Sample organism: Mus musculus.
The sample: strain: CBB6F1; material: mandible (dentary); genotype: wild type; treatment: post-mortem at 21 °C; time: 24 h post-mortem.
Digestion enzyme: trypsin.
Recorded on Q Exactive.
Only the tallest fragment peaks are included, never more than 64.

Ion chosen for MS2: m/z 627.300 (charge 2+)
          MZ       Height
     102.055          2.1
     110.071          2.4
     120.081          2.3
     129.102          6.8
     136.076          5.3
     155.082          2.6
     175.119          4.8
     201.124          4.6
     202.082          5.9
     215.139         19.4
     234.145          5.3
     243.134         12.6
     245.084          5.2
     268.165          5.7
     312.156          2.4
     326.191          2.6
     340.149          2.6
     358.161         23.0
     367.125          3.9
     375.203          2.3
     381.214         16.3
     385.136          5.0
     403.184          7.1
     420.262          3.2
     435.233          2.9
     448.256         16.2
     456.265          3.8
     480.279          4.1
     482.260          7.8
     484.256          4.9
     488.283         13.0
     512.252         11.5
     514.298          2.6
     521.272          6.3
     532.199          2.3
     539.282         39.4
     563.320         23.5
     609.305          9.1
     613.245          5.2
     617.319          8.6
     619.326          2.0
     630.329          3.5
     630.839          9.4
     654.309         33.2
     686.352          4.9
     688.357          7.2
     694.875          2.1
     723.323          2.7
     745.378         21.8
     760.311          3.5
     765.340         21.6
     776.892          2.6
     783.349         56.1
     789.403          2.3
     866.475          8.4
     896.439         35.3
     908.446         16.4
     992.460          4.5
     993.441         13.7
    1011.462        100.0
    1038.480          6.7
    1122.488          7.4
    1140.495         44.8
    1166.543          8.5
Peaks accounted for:
- imm(E), 102.06
- imm(F), 120.08
- y1-H2O, 129.10
- a2, 215.14
- y2, 234.15
- b2, 243.13
- b3-H2O, 340.15
- b3, 358.16
- y3, 381.21
- y4, 482.26
- y5-H2O, 521.27
- y5, 539.28
- y6, 654.31
- y7-H2O, 765.34
- y7, 783.35
- y8, 896.44
- y9, 1011.46
- y10-H2O, 1122.49
- y10, 1140.50
Top candidate: IEDIEDGTFSK 99%
Mods: none; Chemical formula: C54H84N12O22; Monoisotopic mass: 1252.5823 Da; Share of listed intensity explained: 60%; Bonds covered: 9 of 10; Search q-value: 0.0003; Protein's organism: Mus musculus; Order taken from the database: S10-K11